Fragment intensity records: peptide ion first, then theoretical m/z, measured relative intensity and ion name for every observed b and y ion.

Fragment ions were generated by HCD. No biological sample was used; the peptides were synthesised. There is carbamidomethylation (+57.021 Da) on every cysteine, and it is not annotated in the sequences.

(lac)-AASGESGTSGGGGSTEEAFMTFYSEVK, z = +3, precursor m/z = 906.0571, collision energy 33
• 147.113;61 <y1>
• 215.103;8 <b2>
• 246.181;51 <y2>
• 359.156;12 <b4>
• 375.224;19 <y3>
• 462.256;100 <y4>
• 625.319;77 <y5>
• 772.388;63 <y6>
• 873.435;98 <y7>

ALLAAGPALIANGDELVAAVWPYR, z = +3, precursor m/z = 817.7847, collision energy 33
• 175.119;20 <y1>
• 185.128;22 <b2>
• 298.213;25 <b3>
• 338.182;3 <y2>
• 369.250;16 <b4>
• 435.235;44 <y3>
• 440.287;11 <b5>
• 497.308;11 <b6>
• 594.361;13 <b7>
• 621.314;75 <y4>
• 665.398;13 <b8>
• 720.383;38 <y5>
• 778.482;21 <b9>
• 791.420;56 <y6>
• 862.457;100 <y7>
• 891.566;16 <b10>
• 961.525;43 <y8>
• 962.603;4 <b11>
• 1074.609;13 <y9>
• 1076.646;3 <b12>
• 1190.655;3 <y23(2+)>
• 1203.652;8 <y10>
• 1248.695;5 <b14>
• 1318.679;5 <y11>
• 1375.700;6 <y12>
• 1377.737;20 <b15>
• 1489.743;8 <y13>
• 1560.781;12 <y14>
• 1673.865;3 <y15>

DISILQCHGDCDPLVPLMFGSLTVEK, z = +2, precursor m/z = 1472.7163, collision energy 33
• 147.113;14 <y1>
• 229.118;22 <b2>
• 276.155;25 <y2>
• 316.150;28 <b3>
• 375.224;17 <y3>
• 429.234;21 <b4>
• 476.271;36 <y4>
• 542.318;11 <b5>
• 589.356;18 <y5>
• 670.377;5 <b6>
• 676.388;15 <y6>
• 733.409;32 <y7>
• 756.316;6 <b13(2+)>
• 830.408;15 <b7>
• 880.477;30 <y8>
• 967.461;12 <b17(2+)>
• 967.467;12 <b8>
• 1011.518;21 <y9>
• 1024.488;9 <b9>
• 1124.602;6 <y10>
• 1139.515;18 <b10>
• 1221.655;100 <y11>
• 1299.546;12 <b11>
• 1320.723;9 <y12>
• 1414.573;93 <b12>
• 1511.625;7 <b13>
• 1530.860;21 <y14>
• 1624.709;33 <b14>
• 1723.778;38 <b15>

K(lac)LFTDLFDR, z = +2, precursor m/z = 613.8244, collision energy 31
• 175.119;16 <y1>
• 290.146;7 <y2>
• 314.207;27 <b2>
• 339.179;1 <b5(2+)>
• 437.214;10 <y3>
• 461.276;24 <b3>
• 469.255;3 <b7(2+)>
• 550.298;17 <y4>
• 665.325;9 <y5>
• 766.373;31 <y6>
• 913.441;100 <y7>
• 1026.526;35 <y8>

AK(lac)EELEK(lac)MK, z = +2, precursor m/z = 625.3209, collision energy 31
• 147.113;26 <y1>
• 272.160;69 <b2>
• 278.153;14 <y2>
• 304.160;19 <y4(2+)>
• 401.203;24 <b3>
• 425.223;2 <y6(2+)>
• 478.269;30 <y3>
• 530.246;9 <b4>
• 589.802;16 <y8(2+)>
• 607.312;32 <y4>
• 643.330;7 <b5>
• 720.396;24 <y5>
• 772.372;1 <b6>
• 849.439;46 <y6>
• 972.488;9 <b7>
• 978.481;100 <y7>

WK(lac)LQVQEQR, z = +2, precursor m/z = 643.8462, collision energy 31
• 175.119;43 <y1>
• 303.178;16 <y2>
• 387.203;45 <b2>
• 432.220;17 <y3>
• 492.761;5 <b7(2+)>
• 500.287;17 <b3>
• 550.807;5 <y8(2+)>
• 560.279;22 <y4>
• 659.347;27 <y5>
• 787.406;50 <y6>
• 855.472;2 <b6>
• 900.490;100 <y7>
• 1100.606;23 <y8>
• 1112.573;4 <b8>

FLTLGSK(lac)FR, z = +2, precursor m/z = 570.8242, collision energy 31
• 175.119;19 <y1>
• 261.160;43 <b2>
• 322.187;8 <y2>
• 333.682;1 <y5(2+)>
• 362.207;17 <b3>
• 390.224;2 <y6(2+)>
• 440.748;1 <y7(2+)>
• 497.290;3 <y8(2+)>
• 522.303;4 <y3>
• 532.313;1 <b5>
• 609.336;10 <y4>
• 619.345;2 <b6>
• 666.357;100 <y5>
• 779.441;38 <y6>
• 880.489;93 <y7>
• 993.573;3 <y8>